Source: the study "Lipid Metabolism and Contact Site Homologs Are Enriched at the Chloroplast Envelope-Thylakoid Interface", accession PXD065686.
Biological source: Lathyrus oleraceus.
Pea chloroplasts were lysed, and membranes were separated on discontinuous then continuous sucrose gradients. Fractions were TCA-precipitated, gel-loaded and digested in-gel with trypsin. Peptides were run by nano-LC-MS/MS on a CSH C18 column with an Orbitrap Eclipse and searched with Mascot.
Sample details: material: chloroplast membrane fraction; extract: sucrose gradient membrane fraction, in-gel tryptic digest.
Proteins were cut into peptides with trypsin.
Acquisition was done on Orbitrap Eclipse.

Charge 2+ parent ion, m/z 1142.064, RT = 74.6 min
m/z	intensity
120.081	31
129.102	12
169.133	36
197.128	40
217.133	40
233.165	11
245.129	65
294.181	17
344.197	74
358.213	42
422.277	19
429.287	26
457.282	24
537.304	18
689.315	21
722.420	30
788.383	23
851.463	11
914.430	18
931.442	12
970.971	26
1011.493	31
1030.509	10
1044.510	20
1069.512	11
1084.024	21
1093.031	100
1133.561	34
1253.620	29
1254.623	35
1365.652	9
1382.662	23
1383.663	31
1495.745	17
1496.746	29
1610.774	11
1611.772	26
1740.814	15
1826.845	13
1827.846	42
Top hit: VPFISEDLELEC(cam)EGKDKFK (99%)
Monoisotopic mass: 2282.1141 Da
Share of listed intensity explained: 74%
Bonds covered: 13 of 18
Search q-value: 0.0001
Observed mass: 2282.113 Da
Fragment matches:
immonium F	120.081
y1-H2O	129.102
a2	169.133
b2	197.128
PF-CO internal	217.133
PF internal	245.129
y2	294.181
b3	344.197
PFI internal	358.213
y3	422.277
a4	429.287
b4	457.282
y4	537.304
PFISED internal	689.315
y6	722.420
b7	788.383
y7	851.463
y8	1011.493
b9	1030.509
y18-NH3^2+	1084.024
precursor-NH3^2+	1133.561
y10	1253.620
b11-H2O	1254.623
y11	1382.662
y11 isotope	1383.663
y12	1495.745
y12 isotope	1496.746
y13	1610.774
y15	1826.845